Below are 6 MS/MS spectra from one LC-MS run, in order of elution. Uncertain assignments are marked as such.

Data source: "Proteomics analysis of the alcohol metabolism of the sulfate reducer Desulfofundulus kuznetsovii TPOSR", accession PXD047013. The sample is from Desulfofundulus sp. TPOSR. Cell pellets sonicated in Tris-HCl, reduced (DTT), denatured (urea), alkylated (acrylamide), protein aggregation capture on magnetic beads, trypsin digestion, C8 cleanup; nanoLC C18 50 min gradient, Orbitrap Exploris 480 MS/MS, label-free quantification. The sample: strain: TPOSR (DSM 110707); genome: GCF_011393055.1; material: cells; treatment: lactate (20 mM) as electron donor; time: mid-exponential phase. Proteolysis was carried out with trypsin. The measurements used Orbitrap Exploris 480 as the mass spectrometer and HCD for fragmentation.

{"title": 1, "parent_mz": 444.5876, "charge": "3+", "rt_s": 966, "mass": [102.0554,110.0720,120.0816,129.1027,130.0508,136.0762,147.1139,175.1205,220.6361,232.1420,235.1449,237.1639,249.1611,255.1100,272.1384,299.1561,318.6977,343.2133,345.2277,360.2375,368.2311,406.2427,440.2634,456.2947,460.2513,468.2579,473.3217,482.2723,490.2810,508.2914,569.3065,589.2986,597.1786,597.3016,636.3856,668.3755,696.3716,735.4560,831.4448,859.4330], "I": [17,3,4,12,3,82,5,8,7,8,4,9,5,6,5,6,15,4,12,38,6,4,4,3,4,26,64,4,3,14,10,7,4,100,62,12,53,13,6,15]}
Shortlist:
1. DRPVEVYLGRK (confidence 0.99)
Calculated mass: 1330.7357 Da; From protein: Small ribosomal subunit protein uS9 (rpsI, A0A1M6GB14); Protein positions: 32-42; Cleavage: one end was not made by the enzyme
Fragment ions: imm E (102.0554); y1-H2O (129.1027); imm Y (136.0762); y1 (147.1139); y4++ (237.1639); b2-NH3 (255.1100); b2 (272.1384); b5++ (299.1561); y5++ (318.6977); y3-NH3 (343.2133); y3 (360.2375); y6++ (368.2311); y10+++ (406.2427); a4 (440.2634); y4-NH3 (456.2947); b4 (468.2579); y4 (473.3217); int(RPVE) (482.2723); int(YLGR) (490.2810); a5 (569.3065); b5 (597.3016); y5 (636.3856); a6 (668.3755); b6 (696.3716); y6 (735.4560); a7 (831.4448); b7 (859.4330)

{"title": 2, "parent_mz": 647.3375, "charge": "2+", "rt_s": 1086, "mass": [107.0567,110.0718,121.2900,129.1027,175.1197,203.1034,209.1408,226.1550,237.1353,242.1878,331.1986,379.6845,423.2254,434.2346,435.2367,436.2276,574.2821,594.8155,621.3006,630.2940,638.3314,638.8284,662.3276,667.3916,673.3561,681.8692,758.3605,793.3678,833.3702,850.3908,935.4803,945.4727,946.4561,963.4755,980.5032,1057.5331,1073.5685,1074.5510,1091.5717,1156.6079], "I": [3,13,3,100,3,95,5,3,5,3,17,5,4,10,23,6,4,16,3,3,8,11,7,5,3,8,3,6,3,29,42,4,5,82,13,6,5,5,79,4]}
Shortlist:
1. HVDST(-h2o)VHLFEK (confidence 0.15)
2. HVD(-h2o)STVHLFEK (confidence 0.10)
3. HVDS(-h2o)TVHLFEK (confidence 0.10)
4. none of these (confidence 0.65)
Fragment ions, taking the likeliest candidate: imm H (110.0718); y1-H2O (129.1027); a2 (209.1408); b2 (237.1353); b7++ (379.6845); y3 (423.2254); b8++ (436.2276); b10++ (574.2821); b6 (621.3006); precursor-H2O++ (638.3314); precursor-NH3++ (638.8284); b7 (758.3605); y9 (1057.5331); y10 (1156.6079)

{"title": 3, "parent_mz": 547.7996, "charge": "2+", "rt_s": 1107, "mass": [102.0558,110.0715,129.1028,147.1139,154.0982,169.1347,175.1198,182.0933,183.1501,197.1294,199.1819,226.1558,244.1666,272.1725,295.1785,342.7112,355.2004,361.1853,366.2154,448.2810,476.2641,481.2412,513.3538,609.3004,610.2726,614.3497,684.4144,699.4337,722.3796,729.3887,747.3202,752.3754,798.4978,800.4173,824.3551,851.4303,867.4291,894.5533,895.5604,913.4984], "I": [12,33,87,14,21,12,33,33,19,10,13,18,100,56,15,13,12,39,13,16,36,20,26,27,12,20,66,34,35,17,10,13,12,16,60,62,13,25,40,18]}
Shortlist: no confident match

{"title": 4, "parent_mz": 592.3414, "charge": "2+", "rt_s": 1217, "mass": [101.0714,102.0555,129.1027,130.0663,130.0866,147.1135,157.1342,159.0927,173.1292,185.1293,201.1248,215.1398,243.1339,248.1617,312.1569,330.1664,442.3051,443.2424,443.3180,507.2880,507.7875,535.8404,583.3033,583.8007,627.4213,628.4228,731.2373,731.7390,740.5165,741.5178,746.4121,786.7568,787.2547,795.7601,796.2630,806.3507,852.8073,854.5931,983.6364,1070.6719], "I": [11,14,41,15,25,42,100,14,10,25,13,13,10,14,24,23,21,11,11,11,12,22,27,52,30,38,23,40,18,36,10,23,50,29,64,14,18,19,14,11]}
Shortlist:
1. LGPGLTAEAVQK (confidence 0.70)
2. none of these (confidence 0.30)
Fragment ions: imm Q (101.0714); imm E (102.0555); y1-H2O (129.1027); y1-NH3 (130.0866); y1 (147.1135); y10++ (507.2880); y10++ iso1 (507.7875); y7 (746.4121)

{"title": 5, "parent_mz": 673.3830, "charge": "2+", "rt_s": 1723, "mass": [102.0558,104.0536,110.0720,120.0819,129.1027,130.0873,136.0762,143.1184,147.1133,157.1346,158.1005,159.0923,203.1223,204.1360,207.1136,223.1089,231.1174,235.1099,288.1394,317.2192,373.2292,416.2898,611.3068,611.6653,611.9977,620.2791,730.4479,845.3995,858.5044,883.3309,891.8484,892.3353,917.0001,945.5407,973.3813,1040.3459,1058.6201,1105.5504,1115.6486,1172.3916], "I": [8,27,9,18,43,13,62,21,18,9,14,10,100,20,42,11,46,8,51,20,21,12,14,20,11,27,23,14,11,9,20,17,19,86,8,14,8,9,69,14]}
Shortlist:
1. MVGISQSNLVLGK (confidence 0.99)
Calculated mass: 1344.7435 Da; Cleavage: one end was not made by the enzyme
Fragment ions: imm M (104.0536); y1-H2O (129.1027); y1-NH3 (130.0873); y1 (147.1133); a2 (203.1223); y2 (204.1360); b2 (231.1174); b3 (288.1394); y3 (317.2192); y4 (416.2898); y7 (730.4479); y8 (858.5044); y9 (945.5407); y10 (1058.6201); y11 (1115.6486)

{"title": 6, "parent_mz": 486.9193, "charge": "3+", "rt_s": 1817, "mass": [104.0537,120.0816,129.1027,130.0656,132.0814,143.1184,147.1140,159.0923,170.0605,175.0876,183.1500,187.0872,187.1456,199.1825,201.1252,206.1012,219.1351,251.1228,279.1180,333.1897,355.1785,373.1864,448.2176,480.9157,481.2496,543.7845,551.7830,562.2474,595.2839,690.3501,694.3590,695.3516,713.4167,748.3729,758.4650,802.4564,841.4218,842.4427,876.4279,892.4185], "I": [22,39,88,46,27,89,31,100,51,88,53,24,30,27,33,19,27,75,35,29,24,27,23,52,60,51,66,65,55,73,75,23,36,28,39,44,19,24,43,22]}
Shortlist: no reliable match